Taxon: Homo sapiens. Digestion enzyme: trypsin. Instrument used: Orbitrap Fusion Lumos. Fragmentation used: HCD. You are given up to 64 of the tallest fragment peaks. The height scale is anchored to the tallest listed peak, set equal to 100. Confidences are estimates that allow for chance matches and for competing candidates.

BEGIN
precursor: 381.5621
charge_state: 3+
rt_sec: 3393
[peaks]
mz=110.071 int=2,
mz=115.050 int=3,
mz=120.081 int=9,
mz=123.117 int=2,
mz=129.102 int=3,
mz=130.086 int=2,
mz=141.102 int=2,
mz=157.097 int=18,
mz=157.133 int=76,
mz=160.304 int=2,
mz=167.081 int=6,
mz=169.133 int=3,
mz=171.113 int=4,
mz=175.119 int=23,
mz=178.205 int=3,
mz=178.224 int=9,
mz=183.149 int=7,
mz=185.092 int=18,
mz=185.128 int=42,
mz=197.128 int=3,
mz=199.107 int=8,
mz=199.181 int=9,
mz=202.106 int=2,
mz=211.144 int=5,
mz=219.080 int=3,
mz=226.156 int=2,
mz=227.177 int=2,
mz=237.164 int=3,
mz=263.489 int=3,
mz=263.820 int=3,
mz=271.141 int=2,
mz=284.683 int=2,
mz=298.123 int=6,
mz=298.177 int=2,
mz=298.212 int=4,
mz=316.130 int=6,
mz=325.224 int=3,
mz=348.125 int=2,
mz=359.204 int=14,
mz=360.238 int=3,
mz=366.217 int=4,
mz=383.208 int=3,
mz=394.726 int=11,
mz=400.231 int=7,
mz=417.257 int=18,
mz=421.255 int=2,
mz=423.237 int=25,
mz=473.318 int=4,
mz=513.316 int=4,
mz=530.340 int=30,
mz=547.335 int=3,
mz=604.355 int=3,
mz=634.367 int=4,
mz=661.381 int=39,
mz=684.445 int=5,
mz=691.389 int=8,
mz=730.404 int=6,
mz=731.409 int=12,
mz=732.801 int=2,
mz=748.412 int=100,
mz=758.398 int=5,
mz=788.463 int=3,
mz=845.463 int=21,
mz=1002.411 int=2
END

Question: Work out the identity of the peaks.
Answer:
  175.119 y1
  417.257 y2
  530.340 y3
  661.381 y4
  748.412 y5
  845.463 y6
  423.237 y6^2
  185.128 b2
  298.212 b3
  400.231 y2-NH3
  513.316 y3-NH3
  730.404 y5-H2O
  157.133 a2
  157.097 internal-PS-CO
  167.081 internal-PS-H2O
  183.149 internal-LP-CO
  185.092 internal-PS
  199.181 internal-LL-CO
  211.144 internal-LP
  219.080 internal-SM
  227.177 internal-LL
  298.123 internal-PSM-H2O
  298.177 internal-LPS
  316.130 internal-PSM

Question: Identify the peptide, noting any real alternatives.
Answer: ALLPSMIK[GG]R
Match confidence: 0.99

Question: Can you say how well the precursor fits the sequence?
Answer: The calculated m/z comes out at 381.5620, for an error of +0.3 ppm.

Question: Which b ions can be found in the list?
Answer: b2 and b3.

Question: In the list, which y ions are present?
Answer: y1, y2, y3, y4, y5 and y6.